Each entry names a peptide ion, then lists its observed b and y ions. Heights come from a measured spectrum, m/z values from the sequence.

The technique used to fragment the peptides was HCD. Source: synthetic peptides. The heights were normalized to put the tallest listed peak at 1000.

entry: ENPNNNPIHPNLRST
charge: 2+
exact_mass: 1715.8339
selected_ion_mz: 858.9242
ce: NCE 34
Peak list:
120.066 ... 7 [y1] | 244.093 ... 77 [b2] | 341.146 ... 10 [b3] | 363.199 ... 32 [y3] | 412.722 ... 30 [y7^2+] | 476.283 ... 37 [y4] | 517.791 ... 48 [y9^2+] | 569.231 ... 15 [b5] | 574.812 ... 17 [y10^2+] | 590.326 ... 43 [y5] |
631.834 ... 21 [y11^2+] | 683.274 ... 23 [b6] | 687.378 ... 1000 [y6] | 688.855 ... 17 [y12^2+] | 737.381 ... 184 [y13^2+] | 824.437 ... 384 [y7] | 893.411 ... 15 [b8] | 937.521 ... 55 [y8] | 1030.470 ... 35 [b9] | 1034.574 ... 491 [y9] |
1148.617 ... 120 [y10] | 1262.660 ... 71 [y11] | 1376.703 ... 39 [y12] | 1473.756 ... 34 [y13]

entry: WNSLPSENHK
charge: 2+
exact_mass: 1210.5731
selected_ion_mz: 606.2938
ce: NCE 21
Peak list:
147.113 ... 31 [y1] | 284.172 ... 26 [y2] | 301.130 ... 299 [b2] | 356.175 ... 32 [y6^2+] | 388.162 ... 160 [b3] | 398.215 ... 30 [y3] | 456.233 ... 94 [y8^2+] | 501.246 ... 144 [b4] | 513.254 ... 85 [y9^2+] | 614.289 ... 34 [y5] |
711.342 ... 1000 [y6] | 824.426 ... 122 [y7] | 911.458 ... 489 [y8] | 1025.501 ... 64 [y9] | 1065.475 ... 31 [b9]

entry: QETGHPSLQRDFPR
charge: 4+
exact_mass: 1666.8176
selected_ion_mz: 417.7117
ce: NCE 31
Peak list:
175.119 ... 36 [y1] | 258.108 ... 3 [b2] | 272.172 ... 21 [y2] | 345.688 ... 4 [y5^2+] | 372.537 ... 155 [y9^3+] | 409.717 ... 21 [y6^2+] | 418.223 ... 101 [y10^3+] | 419.240 ... 131 [y3] | 437.230 ... 40 [y11^3+] | 466.259 ... 63 [y7^2+] |
470.913 ... 85 [y12^3+] | 509.775 ... 253 [y8^2+] | 513.927 ... 3 [y13^3+] | 534.267 ... 16 [y4] | 553.237 ... 4 [b5] | 558.301 ... 1000 [y9^2+] | 626.831 ... 19 [y10^2+] | 655.342 ... 21 [y11^2+] | 705.865 ... 6 [y12^2+] | 747.360 ... 3 [b13^2+]

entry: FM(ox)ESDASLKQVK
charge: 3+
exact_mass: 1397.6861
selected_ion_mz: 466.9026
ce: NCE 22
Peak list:
147.113 ... 75 [y1] | 246.181 ... 9 [y2] | 251.671 ... 5 [y4^2+] | 295.111 ... 196 [b2] | 308.213 ... 26 [y5^2+] | 351.729 ... 28 [y6^2+] | 374.240 ... 20 [y3] | 387.248 ... 450 [y7^2+] | 424.154 ... 36 [b3] | 444.761 ... 17 [y8^2+] |
488.277 ... 160 [y9^2+] | 502.335 ... 44 [y4] | 552.798 ... 1000 [y10^2+] | 577.263 ... 38 [b10^2+] | 615.419 ... 19 [y5] | 626.213 ... 88 [b5] | 626.316 ... 386 [y11^2+] | 702.451 ... 17 [y6]